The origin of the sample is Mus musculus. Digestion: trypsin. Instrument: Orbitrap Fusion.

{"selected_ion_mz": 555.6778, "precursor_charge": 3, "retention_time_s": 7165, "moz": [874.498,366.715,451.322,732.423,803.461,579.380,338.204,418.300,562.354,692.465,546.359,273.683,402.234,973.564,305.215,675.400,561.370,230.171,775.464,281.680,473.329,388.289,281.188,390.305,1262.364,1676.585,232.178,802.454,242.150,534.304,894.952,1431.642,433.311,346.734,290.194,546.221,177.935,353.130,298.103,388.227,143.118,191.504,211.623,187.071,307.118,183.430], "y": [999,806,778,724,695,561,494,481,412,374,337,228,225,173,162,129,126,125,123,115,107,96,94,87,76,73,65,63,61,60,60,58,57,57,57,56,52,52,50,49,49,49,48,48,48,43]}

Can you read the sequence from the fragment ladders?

A precursor at m/z 555.6778 with charge 3+ means a neutral mass of 1664.012 Da.

Here is the y series, read from the C-terminus and starting from water plus a proton (19.018):
y1 451.322: +432.304 = K(+304.21)
y2 579.380: +128.058 = Q
y3 692.465: +113.085 = L/I
From the final y ion to the whole peptide (MH+): 972.55 = residues left unassigned

b ions, from the N-terminus, starting at a proton (1.007):
b1 418.300: +417.293 = L/I with the terminal +304.21
b2 546.359: +128.059 = Q
b3 675.400: +129.041 = E
b4 732.423: +57.023 = G
b5 803.461: +71.038 = A
b6 874.498: +71.037 = A
b7 973.564: +99.066 = V
Interval from the last b ion to the full peptide (MH+ less H2O): 673.44 = residues left unassigned

The peptide in the match is [TMTpro]-IQEGAAVLQK[TMTpro], at 1664.012 Da by calculation. The steps do not tell L from I, so the letters chosen there are not shown by the ladders.

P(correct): 99%
Peak identities: 187.071 internal EG, 242.150 internal LQ, 281.680 y2-NH3(2+), 290.194 y2(2+), 305.215 cleaved tag, 346.734 y3(2+), 390.305 a1, 418.300 b1, 433.311 y1-H2O, 451.322 y1, 546.359 b2, 561.370 y2-H2O, 562.354 y2-NH3, 579.380 y2, 675.400 b3, 692.465 y3, 732.423 b4, 775.464 a5, 803.461 b5, 874.498 b6, 973.564 b7